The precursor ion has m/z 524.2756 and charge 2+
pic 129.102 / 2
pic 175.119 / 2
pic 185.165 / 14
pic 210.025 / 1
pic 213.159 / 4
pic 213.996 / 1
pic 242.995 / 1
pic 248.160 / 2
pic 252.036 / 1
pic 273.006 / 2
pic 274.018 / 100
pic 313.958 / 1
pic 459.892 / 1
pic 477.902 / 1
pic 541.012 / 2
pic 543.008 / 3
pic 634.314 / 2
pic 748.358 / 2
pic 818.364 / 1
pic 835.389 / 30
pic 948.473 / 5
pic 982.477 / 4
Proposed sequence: VISNDESKR [very high]
Chemical formula: C42H74N14O17
Precursor error: +1.0 ppm
Intensity explained: 33%
Bonds covered: 5 of 8
Order not shown by the fragments: D5-K8
Peak identities: y1 175.12; a2 185.17; b2 213.16; y5 634.31; y6 748.36; y7-NH3 818.36; y7 835.39; y8 948.47

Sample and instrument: Sample origin: Nicotiana benthamiana. Experimental condition: material: leaf nuclear fractions and isolated Cajal bodies; extract: fluorescence-activated sorted nuclei and particles, crosslink reversed; method: label-free, Orbitrap Exploris 480, top20 HCD; pooled peak list. Peptides were generated by digestion with trypsin. Fragment m/z values are singly charged equivalents where a charge could be assigned, and as recorded otherwise.